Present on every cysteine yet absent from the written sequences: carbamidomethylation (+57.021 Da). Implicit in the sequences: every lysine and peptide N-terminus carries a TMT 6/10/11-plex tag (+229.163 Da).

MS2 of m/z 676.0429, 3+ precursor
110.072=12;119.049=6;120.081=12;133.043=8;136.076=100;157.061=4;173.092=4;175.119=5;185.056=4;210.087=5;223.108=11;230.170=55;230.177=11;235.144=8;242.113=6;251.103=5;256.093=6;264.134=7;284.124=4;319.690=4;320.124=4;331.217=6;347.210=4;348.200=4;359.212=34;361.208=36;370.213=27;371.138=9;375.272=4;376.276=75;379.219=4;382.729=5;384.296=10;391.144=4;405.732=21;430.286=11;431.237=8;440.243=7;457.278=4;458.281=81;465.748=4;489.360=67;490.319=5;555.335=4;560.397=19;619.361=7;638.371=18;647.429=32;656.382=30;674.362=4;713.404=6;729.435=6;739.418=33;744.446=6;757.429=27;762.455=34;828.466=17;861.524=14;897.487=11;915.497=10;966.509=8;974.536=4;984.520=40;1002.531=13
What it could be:
1) EVPTTASSYVDSALK 0.99
Modifications: only the fixed ones | Chemical formula: C84[13C]8H150N18[15N]2O30 | Monoisotopic mass: 2025.1036 Da | Share of listed intensity explained: 73% | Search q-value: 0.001 | Protein: Conserved oligomeric Golgi complex subunit 2 (COG2, Q14746) | Position in protein: 599-613 | Taxon: Homo sapiens | Measured neutral mass: 2025.107 Da
Annotated peaks: 136.076 (imm. Y); 173.092 (int(TA)); 223.108 (int(SY-CO)); 230.170 (whole tag); 251.103 (int(SY)); 331.217 (a(1)); 359.212 (b(1)); 376.276 (y(1)); 430.286 (a(2)); 458.281 (b(2)); 489.360 (y(2)); 555.335 (b(3)); 560.397 (y(3)); 638.371 (b(4)-H2O); 647.429 (y(4)); 656.382 (b(4)); 729.435 (a(5)); 739.418 (b(5)-H2O); 744.446 (y(5)-H2O); 757.429 (b(5)); 762.455 (y(5)); 828.466 (b(6)); 861.524 (y(6)); 897.487 (b(7)-H2O); 915.497 (b(7)); 974.536 (a(8)); 984.520 (b(8)-H2O); 1002.531 (b(8))

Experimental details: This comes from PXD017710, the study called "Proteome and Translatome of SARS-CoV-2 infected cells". organism=Homo sapiens. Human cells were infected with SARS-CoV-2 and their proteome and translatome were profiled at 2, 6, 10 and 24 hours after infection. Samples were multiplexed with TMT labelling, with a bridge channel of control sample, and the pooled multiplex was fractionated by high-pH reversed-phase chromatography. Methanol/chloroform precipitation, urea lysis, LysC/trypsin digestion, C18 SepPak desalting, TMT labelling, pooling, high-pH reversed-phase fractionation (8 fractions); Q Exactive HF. The protease used was trypsin. Instrument: Q Exactive HF, HCD.